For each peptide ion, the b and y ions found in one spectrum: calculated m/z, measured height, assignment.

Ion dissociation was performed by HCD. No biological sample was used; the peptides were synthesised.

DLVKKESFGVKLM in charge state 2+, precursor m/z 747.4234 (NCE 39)
150.06 13 y1
229.12 100 b2
263.14 17 y2
328.19 15 b3
357.21 2 b6++
391.24 32 y3
456.28 2 b4
490.31 2 y4
547.33 2 y5
583.83 3 y10++
584.38 8 b5
616.36 5 b11++
633.37 2 y11++
672.90 4 b12++
694.40 2 y6
713.42 13 b6
781.43 4 y7
800.45 4 b7
910.47 3 y8
947.52 3 b8
1004.54 8 b9
1038.57 8 y9
1103.61 16 b10
1166.66 7 y10

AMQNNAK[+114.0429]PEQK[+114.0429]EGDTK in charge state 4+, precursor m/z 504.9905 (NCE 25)
147.11 1 y1
203.08 8 b2
248.16 21 y2
331.14 2 b3
382.52 2 y9+++
396.20 2 y6++
420.21 5 y4
436.71 5 b7++
445.19 1 b4
460.23 1 y7++
463.23 2 y10+++
486.91 1 y11+++
524.93 2 y12+++
549.25 7 y5
559.23 6 b5
562.94 2 y13+++
573.28 100 y9++
590.60 2 b14+++
605.63 26 y14+++
630.27 7 b6
649.31 13 y15+++
694.34 15 y10++
729.86 5 y11++
786.88 3 y12++
791.39 3 y6
843.91 3 y13++
872.40 2 b7
919.45 2 y7
1048.49 1 y8
1145.54 3 y9

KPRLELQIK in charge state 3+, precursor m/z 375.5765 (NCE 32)
147.11 47 y1
260.20 23 y2
312.70 1 b5++
372.24 1 y6++
388.26 2 y3
433.27 2 b7++
450.29 1 y7++
489.81 2 b8++
498.81 100 y8++
501.34 4 y4
624.38 3 b5
743.47 3 y6
865.53 4 b7

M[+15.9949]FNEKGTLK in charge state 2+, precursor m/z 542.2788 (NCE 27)
147.11 43 y1
260.20 14 y2
295.11 40 b2
361.24 10 y3
418.27 59 y4
468.76 5 y8++
666.29 9 b5
789.45 100 y7
824.36 6 b7
936.51 38 y8

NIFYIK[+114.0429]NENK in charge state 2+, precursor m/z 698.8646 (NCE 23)
147.11 6 y1
228.13 84 b2
261.16 12 y2
375.20 55 b3
390.20 5 y3
430.24 2 y6++
504.24 26 y4
511.77 4 y7++
538.27 28 b4
585.30 100 y8++
641.84 26 y9++
651.35 15 b5
746.38 46 y5
859.46 46 y6
893.49 9 b6
1007.53 2 b7
1022.53 67 y7
1136.57 5 b8
1169.59 100 y8
1250.62 4 b9

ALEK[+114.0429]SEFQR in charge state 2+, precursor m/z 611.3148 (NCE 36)
175.12 18 y1
185.13 21 b2
303.18 9 y2
314.17 2 b3
450.25 24 y3
454.73 6 y6++
579.29 19 y4
666.32 100 y5
908.46 48 y6
1037.50 53 y7
1150.59 2 y8

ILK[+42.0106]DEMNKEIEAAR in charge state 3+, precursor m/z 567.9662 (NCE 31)
175.12 8 y1
227.18 7 b2
317.19 9 y3
397.28 2 b3
408.73 3 y7++
446.24 15 y4
465.75 4 y8++
531.27 6 y9++
559.32 22 y5
595.80 12 y10++
653.31 31 y11++
688.36 22 y6
738.36 100 y12++
794.90 71 y13++
816.46 7 y7
930.50 11 y8
1061.54 6 y9
1305.61 6 y11

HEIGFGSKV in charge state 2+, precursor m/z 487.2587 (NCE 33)
118.09 10 y1
246.18 32 y2
267.11 100 b2
269.16 2 y5++
321.16 3 b6++
333.21 7 y3
354.21 2 y7++
380.19 20 b3
390.23 11 y4
428.72 5 b8++
437.21 16 b4
537.30 5 y5
584.28 21 b5
594.32 18 y6
641.30 30 b6
707.41 34 y7
728.34 39 b7
836.45 25 y8
856.43 5 b8

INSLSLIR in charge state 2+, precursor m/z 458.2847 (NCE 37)
175.12 53 y1
228.13 28 b2
288.20 12 y2
315.17 14 b3
401.29 14 y3
488.32 93 y4
515.28 1 b5
601.40 28 y5
688.44 100 y6
802.48 79 y7

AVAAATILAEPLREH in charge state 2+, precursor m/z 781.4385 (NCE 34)
156.08 14 y1
171.11 43 b2
242.15 73 b3
285.12 4 y2
313.19 45 b4
384.22 16 b5
441.22 8 y3
482.76 3 y8++
485.27 17 b6
539.31 2 y9++
554.30 2 y4
589.83 1 y10++
598.36 4 b7
625.35 4 y11++
651.36 89 y5
660.87 2 y12++
696.39 4 y13++
711.44 2 b8
780.40 33 y6
782.48 1 b9
851.44 82 y7
964.52 100 y8
1077.61 42 y9
1178.65 50 y10
1249.69 30 y11
1277.76 2 b13
1320.73 12 y12
1391.76 11 y13
1406.80 2 b14

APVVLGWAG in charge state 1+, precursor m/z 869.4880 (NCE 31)
169.10 24 b2
268.17 71 b3
333.16 14 y3
367.23 100 b4
390.18 4 y4
480.32 41 b5
503.26 7 y5
537.34 41 b6
602.33 4 y6
723.42 38 b7
794.46 16 b8